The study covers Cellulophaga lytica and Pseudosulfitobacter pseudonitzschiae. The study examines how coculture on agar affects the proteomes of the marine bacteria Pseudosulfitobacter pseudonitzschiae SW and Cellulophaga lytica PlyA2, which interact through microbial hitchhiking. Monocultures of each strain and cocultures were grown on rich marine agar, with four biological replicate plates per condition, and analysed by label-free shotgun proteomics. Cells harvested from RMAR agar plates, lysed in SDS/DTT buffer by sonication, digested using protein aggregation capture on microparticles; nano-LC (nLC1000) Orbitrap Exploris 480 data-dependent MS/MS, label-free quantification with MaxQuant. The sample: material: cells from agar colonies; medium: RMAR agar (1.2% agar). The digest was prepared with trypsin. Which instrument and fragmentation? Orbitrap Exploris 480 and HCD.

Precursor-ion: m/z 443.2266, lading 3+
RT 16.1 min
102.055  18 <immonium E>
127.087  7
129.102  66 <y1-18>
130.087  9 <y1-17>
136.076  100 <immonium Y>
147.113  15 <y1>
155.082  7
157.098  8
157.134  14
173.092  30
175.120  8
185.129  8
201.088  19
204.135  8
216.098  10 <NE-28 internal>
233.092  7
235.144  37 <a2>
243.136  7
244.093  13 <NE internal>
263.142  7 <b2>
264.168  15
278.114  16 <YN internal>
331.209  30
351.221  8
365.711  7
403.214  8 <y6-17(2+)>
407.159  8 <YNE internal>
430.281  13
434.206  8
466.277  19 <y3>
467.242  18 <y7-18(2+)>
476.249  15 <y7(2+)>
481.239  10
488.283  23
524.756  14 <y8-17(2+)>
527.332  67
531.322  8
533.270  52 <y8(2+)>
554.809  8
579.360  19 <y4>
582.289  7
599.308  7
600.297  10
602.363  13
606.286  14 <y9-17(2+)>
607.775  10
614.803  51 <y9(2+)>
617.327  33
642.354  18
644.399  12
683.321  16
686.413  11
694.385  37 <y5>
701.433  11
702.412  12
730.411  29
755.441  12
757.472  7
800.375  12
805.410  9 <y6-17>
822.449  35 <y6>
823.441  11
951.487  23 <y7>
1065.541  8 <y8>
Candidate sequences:
1. VYNEQDLYRK (confidence 0.99)
PTMs: none | Formula: C59H90N16O19 | Error: +0.9 ppm | Bond coverage: 8 of 9 | Precursor neutral mass: 1326.658 Da | Residues the ladder does not order: Y8-R9